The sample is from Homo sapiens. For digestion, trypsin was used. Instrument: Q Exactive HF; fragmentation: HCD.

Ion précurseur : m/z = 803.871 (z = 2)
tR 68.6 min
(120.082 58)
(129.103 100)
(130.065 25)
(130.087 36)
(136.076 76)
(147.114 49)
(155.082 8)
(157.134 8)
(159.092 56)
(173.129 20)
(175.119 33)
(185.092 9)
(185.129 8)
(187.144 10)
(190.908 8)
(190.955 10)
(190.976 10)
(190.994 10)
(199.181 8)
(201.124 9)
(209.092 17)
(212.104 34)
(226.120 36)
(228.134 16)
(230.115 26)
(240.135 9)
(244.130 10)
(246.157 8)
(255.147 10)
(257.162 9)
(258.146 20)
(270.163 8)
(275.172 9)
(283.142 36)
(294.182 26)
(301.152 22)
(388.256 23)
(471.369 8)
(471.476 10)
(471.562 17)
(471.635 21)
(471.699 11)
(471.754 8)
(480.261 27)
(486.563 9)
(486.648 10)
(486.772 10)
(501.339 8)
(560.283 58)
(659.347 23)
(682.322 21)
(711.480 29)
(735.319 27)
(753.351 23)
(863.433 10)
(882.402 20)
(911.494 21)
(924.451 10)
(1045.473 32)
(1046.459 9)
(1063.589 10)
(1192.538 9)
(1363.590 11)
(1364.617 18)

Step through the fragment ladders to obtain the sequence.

The precursor has m/z 803.871 and charge 2+, which gives a neutral mass of 1605.727 Da.

y ions, from the C-terminus, starting at water plus a proton (19.018):
y1 147.114: +128.096 = K
y2 294.182: +147.068 = F
y3 480.261: +186.079 = W
y5 682.322: +202.061 = a mass that would fit A + M, or C + V, or D + S
y6 753.351: +71.029 = A
y7 882.402: +129.051 = E
y8 1045.473: +163.071 = Y
y9 1192.538: +147.065 = F
y11 1363.590: +171.052 = a mass that would fit G + N
Going from the last y ion to the whole peptide (MH+): 243.14 = a mass that would fit R + S

The b ladder begins at 1.007 (a proton) and is read from the N-terminus:
b2 244.130: +243.123 = a mass that would fit D + K, or R + S
b3 301.152: +57.022 = G

Joining the ladders at b 301.152 and y 1192.538: 114.05 = N

These singly charged ions give only part of the sequence: {243.123}GNFYEA{202.061}WFK.

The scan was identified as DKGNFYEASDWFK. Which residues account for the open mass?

243.123 Da is DK, whose residues add up to 243.122.
202.061 Da is SD, whose residues add up to 202.059.
Peptide mass: 1605.710 Da (calculated).

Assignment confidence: probable, 90%
Labelled peaks:
147.11: y1
294.18: y2
480.26: y3
682.32: y5
753.35: y6
882.40: y7
1045.47: y8
1192.54: y9
1363.59: y11
244.13: b2
301.15: b3
129.10: y1-H2O
130.09: y1-NH3
226.12: b2-H2O
283.14: b3-H2O
120.08: immonium F
136.08: immonium Y
159.09: immonium W